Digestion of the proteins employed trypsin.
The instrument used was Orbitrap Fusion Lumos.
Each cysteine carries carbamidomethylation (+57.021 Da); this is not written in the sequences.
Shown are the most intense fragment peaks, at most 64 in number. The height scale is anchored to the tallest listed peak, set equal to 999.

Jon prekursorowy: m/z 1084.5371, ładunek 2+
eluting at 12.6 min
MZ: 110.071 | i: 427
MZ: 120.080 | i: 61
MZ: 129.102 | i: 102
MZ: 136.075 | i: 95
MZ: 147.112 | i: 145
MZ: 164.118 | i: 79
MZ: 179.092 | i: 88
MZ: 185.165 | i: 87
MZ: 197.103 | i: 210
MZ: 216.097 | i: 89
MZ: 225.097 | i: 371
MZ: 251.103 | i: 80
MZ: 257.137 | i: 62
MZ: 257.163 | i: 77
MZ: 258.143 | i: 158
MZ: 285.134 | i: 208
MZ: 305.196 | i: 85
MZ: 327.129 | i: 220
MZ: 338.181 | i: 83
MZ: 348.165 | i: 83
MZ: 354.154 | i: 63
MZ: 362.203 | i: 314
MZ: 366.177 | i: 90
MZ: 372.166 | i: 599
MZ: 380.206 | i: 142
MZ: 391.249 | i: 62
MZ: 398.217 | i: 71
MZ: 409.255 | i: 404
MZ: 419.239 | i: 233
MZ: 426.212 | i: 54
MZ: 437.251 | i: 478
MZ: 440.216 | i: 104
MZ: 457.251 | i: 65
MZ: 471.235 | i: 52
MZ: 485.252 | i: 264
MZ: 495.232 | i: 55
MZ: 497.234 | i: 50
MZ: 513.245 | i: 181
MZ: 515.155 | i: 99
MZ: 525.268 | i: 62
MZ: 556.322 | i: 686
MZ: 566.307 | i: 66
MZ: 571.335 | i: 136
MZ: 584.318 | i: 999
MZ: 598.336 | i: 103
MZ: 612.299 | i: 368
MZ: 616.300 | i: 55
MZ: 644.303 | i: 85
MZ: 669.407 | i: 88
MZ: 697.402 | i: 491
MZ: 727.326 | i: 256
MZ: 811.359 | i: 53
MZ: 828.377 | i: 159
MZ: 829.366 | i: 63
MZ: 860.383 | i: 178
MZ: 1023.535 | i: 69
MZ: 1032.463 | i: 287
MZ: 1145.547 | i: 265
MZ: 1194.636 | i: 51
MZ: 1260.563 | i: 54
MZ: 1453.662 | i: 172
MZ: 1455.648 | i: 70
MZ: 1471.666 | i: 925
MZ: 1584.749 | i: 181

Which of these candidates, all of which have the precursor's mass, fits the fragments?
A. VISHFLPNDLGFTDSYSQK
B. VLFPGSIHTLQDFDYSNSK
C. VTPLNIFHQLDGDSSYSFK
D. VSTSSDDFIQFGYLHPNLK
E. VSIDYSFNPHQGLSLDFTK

A
The b and y ion matches total 14 for A, 2 for B, 1 for C, 1 for D and 1 for E.

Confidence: 99%
Explained peaks:
147.112 y1
362.203 y3
525.268 y4
612.299 y5
727.326 y6
828.377 y7
1032.463 y9
1145.547 y10
1260.563 y11
1471.666 y13
1584.749 y14
437.251 b4
584.318 b5
697.402 b6
129.102 y1-H2O
257.163 y2-H2O
258.143 y2-NH3
1453.662 y13-H2O
419.239 b4-H2O
566.307 b5-H2O
185.165 a2
409.255 a4
556.322 a5
669.407 a6
197.103 int(SH-CO)
216.097 int(SQ)
225.097 int(SH)
251.103 int(SY)
285.134 int(HF)
327.129 int(PND)
338.181 int(ISH)
354.154 int(SHF-H2O)
372.166 int(SHF)
398.217 int(HFL)
440.216 int(LPND)
485.252 int(ISHF)
497.234 int(PNDLG)
644.303 int(PNDLGF)
110.071 imm(H)
120.080 imm(F)
136.075 imm(Y)